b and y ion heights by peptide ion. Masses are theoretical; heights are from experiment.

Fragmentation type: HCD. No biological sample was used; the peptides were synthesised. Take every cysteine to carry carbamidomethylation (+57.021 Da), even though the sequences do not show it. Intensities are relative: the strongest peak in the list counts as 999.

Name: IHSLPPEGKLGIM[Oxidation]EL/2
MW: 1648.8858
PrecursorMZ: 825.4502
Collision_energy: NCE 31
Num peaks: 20
132.102 10 y1
251.150 999 b2
338.182 760 b3
408.180 66 y3
451.266 268 b4
548.319 13 b5
600.321 97 y11 2+
691.370 37 y6
695.382 38 b13 2+
700.379 39 y13 2+
759.903 41 b14 2+
768.908 87 y14 2+
876.486 68 y8
1005.529 26 y9
1072.615 12 b10
1102.581 129 y10
1199.634 879 y11
1242.720 17 b12
1312.718 65 y12
1399.750 124 y13

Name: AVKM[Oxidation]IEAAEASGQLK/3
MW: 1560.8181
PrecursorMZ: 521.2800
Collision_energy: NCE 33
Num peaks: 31
147.113 140 y1
171.113 157 b2
223.625 10 b4 2+
260.197 209 y2
266.658 67 y5 2+
280.167 12 b5 2+
299.208 65 b3
302.177 21 y6 2+
344.689 138 b6 2+
380.207 141 b7 2+
388.255 40 y3
402.217 22 y8 2+
415.726 51 b8 2+
445.277 371 y4
446.243 63 b4
480.247 41 b9 2+
532.309 805 y5
559.327 165 b5
603.346 999 y6
688.370 207 b6
696.364 93 y13 2+
732.389 541 y7
745.898 9 y14 2+
759.407 225 b7
803.426 227 y8
830.444 132 b8
874.463 175 y9
959.487 34 b9
1003.505 19 y10
1116.589 13 y11
1117.556 7 b11

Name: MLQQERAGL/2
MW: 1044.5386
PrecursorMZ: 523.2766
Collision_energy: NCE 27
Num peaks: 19
132.102 77 y1
189.123 92 y2
245.132 420 b2
260.160 49 y3
337.185 6 y6 2+
373.190 175 b3
393.700 35 b6 2+
401.214 385 y7 2+
416.262 157 y4
429.219 45 b7 2+
457.756 194 y8 2+
501.249 34 b4
545.304 301 y5
630.292 17 b5
673.363 740 y6
786.393 64 b6
801.421 999 y7
857.430 38 b7
914.505 200 y8

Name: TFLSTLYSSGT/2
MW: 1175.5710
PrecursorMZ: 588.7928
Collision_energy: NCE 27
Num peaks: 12
120.066 27 y1
177.087 21 y2
249.123 999 b2
351.151 17 y4
362.207 151 b3
449.239 40 b4
663.371 21 b6
728.346 14 y7
815.378 24 y8
826.435 15 b7
928.462 29 y9
1057.520 20 b10

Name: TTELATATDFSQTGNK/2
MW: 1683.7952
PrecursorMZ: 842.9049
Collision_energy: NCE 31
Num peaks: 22
147.113 50 y1
203.103 244 b2
261.156 61 y2
318.177 145 y3
332.145 563 b3
419.225 323 y4
445.229 240 b4
516.266 126 b5
547.283 105 y5
617.314 74 b6
634.315 332 y6
688.351 15 b7
781.384 358 y7
896.411 382 y8
904.426 15 b9
997.458 835 y9
1051.494 52 b10
1068.496 676 y10
1169.543 999 y11
1240.580 734 y12
1353.664 144 y13
1482.707 40 y14